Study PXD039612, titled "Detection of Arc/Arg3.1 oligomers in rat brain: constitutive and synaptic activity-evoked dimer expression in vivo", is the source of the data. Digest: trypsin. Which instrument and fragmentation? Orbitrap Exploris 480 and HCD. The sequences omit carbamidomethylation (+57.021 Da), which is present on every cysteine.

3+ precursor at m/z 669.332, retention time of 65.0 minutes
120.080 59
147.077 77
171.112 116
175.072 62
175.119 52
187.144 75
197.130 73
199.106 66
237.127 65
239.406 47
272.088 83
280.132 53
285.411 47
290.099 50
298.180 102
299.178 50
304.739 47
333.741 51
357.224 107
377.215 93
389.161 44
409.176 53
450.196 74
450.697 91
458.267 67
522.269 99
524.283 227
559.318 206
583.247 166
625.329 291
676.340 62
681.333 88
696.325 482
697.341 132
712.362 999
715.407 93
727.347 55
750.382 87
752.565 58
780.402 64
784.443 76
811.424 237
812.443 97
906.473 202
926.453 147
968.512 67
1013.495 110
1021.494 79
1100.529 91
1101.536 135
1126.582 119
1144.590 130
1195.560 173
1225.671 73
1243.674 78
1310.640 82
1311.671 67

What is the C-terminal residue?
Arginine (R)

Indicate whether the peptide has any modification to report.
No modification to report.

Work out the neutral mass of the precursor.
First m/z − 1.00728, then × 3: 2004.974 Da.

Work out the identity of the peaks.
y6 712.362, b7 696.325, y5 625.329, y7 811.424, y4 524.283, b9 906.473, b12 1195.560, b6 583.247, y8 926.453, y9 1013.495, y3 377.215, y10 1100.529, int. SSD-H2O 272.088, y12 1310.640, a2 147.077, b2 175.072, Imm-F 120.080, y1 175.119, int. SSD 290.099

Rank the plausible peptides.
- SSGDVHLPISSDVSTFTTR (almost certain)

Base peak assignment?
m/z 712.362 is identified as y6, representing the last 6 residues (STFTTR), charge 1+.

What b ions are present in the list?
b2, b6, b7, b9 and b12.

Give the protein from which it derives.
Phosphatidylinositol-binding clathrin assembly protein (Picalm, O55012), residues 436 to 454.

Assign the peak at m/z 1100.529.
For m/z 1100.529, the assignment is y10: the last 10 residues (SSDVSTFTTR), charge 1+.